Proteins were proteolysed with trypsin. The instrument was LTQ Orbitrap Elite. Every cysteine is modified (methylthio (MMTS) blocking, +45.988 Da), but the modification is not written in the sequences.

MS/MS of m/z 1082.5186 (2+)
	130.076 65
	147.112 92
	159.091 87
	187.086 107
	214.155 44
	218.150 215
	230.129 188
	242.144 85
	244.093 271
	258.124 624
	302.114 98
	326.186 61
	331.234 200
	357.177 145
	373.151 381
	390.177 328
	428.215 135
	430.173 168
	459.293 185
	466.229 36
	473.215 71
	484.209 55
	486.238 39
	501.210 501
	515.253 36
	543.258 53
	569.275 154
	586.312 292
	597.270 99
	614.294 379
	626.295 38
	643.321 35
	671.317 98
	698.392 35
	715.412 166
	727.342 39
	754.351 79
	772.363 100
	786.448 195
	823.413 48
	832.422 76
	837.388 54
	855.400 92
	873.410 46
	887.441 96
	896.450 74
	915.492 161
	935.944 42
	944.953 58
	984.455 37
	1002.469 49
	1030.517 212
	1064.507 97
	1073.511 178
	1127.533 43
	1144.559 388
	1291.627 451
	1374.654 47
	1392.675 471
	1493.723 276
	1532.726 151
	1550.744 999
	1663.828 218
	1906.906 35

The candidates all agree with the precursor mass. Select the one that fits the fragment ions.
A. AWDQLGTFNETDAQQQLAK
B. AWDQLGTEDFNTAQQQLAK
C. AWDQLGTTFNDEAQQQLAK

C, namely AWDQLGTTFNDEAQQQLAK. b and y ions that find a matching peak: 19 for A, 19 for B and 24 for C.

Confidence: 99%
Interpreted peaks: 147.112 [y1] | 159.091 [imm W] | 218.150 [y2] | 230.129 [a2] | 244.093 [int(DQ)] | 258.124 [b2] | 302.114 [int(WD)] | 331.234 [y3] | 357.177 [int(DQL)] | 373.151 [b3] | 430.173 [int(WDQ)] | 459.293 [y4] | 473.215 [a4] | 501.210 [b4] | 543.258 [int(WDQL)] | 597.270 [b5-NH3] | 614.294 [b5] | 643.321 [a6] | 671.317 [b6] | 715.412 [y6] | 754.351 [b7-H2O] | 772.363 [b7] | 786.448 [y7] | 823.413 [y15-H2O^2+] | 832.422 [y15^2+] | 855.400 [b8-H2O] | 873.410 [b8] | 887.441 [y16-H2O^2+] | 896.450 [y16^2+] | 915.492 [y8] | 944.953 [y17-H2O^2+] | 1002.469 [b9-H2O] | 1030.517 [y9] | 1073.511 [precursor-H2O^2+] | 1127.533 [y10-NH3] | 1144.559 [y10] | 1291.627 [y11] | 1374.654 [y12-H2O] | 1392.675 [y12] | 1493.723 [y13] | 1532.726 [y14-H2O] | 1550.744 [y14] | 1663.828 [y15] | 1906.906 [y17]